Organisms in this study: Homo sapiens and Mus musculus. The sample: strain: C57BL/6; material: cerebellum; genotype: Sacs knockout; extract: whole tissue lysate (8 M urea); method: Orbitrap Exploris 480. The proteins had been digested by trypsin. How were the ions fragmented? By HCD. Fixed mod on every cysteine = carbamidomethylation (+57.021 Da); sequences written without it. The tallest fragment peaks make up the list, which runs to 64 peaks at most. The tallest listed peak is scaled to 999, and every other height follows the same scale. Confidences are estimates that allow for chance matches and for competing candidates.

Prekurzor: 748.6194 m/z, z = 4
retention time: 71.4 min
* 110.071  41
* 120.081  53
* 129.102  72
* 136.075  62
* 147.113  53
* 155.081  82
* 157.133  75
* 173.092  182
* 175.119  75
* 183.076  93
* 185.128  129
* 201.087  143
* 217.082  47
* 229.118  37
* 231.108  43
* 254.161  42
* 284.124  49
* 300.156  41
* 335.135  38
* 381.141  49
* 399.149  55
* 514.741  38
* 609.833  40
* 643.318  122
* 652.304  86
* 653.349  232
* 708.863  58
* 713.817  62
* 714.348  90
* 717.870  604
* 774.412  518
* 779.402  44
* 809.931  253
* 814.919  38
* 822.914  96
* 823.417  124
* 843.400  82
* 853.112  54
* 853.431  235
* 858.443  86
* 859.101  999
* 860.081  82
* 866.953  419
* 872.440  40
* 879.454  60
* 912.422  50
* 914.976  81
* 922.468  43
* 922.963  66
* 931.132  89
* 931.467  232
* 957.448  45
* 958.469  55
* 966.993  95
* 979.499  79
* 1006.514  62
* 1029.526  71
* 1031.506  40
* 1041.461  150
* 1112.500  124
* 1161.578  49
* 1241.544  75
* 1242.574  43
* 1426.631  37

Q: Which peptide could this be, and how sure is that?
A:
#1 EATDPRPYEAENAIESWRTSVETALR | 99%

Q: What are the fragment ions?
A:
859.101 y22+++
717.870 y12++
774.412 y13++
866.953 y15++
809.931 y14++
931.467 y16++
653.349 y11++
173.092 a2
1041.461 b9-H2O
201.087 b2
185.128 int. AI
1112.500 b10-H2O
643.318 int. PRPYE
966.993 y17++
183.076 b2-H2O
931.132 y24+++
858.443 y15-NH3++
652.304 b6-H2O
157.133 int. AI-CO
1241.544 b11-H2O
175.119 y1
922.963 y16-NH3++
713.817 b13-H2O++
136.075 immonium Y
708.863 y12-H2O++
399.149 b4-H2O
912.422 b8-H2O
284.124 b3-H2O
1161.578 y20++
217.082 int. TD
922.468 y16-H2O++
254.161 int. PR
609.833 y10++
1031.506 y18++
229.118 int. VE
1426.631 b13-H2O

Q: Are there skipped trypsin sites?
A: 1 in total, after R18.

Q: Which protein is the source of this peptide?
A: F-actin-capping protein subunit alpha-2 (Capza2, P47754, Mus musculus), residues 104 to 129.

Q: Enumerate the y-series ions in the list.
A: y1, y10, y11, y12, y13, y14, y15, y16, y17, y18, y20, y22 and y24.